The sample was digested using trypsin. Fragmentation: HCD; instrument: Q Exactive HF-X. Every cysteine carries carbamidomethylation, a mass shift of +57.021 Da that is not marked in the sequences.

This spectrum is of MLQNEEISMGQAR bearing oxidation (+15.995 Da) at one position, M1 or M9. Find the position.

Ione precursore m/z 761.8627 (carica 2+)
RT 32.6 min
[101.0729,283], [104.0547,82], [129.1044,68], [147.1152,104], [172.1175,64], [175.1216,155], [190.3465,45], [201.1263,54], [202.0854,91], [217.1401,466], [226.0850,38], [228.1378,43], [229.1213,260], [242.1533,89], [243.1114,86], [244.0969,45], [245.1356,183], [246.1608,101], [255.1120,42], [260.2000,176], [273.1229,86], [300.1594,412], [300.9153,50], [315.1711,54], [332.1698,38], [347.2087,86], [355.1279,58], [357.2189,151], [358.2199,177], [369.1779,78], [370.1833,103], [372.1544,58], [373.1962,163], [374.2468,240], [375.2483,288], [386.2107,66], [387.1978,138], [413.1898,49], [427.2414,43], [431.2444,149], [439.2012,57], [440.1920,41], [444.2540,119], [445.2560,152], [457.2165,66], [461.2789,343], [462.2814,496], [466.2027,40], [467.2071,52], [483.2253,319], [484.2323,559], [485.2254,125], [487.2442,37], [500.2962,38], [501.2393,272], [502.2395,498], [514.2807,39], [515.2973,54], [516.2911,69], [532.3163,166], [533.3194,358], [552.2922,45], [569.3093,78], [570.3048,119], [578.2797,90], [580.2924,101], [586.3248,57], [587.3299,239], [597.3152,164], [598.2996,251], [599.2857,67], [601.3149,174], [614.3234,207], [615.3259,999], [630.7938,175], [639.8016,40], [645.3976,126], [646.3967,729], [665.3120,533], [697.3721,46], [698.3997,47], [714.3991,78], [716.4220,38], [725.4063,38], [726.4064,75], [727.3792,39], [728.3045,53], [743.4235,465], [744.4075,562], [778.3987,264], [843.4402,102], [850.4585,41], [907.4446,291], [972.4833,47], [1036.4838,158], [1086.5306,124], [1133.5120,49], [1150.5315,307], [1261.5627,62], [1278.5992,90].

The site turns out to be M9: MLQNEEISM(ox)GQAR. When tested against y6 at 665.3120, y8 at 907.4446 and y10 at 1150.5315, the placement at M9 holds and the placement at M1 does not.

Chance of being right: 99%
Explained peaks:
101.0729 immonium Q
104.0547 immonium M
175.1216 y1
217.1401 a2
245.1356 b2
246.1608 y2
372.1544 int(QNE)
373.1962 b3
431.2444 y4
487.2442 b4
514.2807 y5-CH4SO
578.2797 y5
601.3149 y6-CH4SO
630.7938 y11-H2O++
639.8016 y11++
665.3120 y6
714.3991 y7-CH4SO
728.3045 b6-NH3
778.3987 y7
843.4402 y8-CH4SO
907.4446 y8
972.4833 y9-CH4SO
1036.4838 y9
1086.5306 y10-CH4SO
1133.5120 y10-NH3
1150.5315 y10
1261.5627 y11-NH3
1278.5992 y11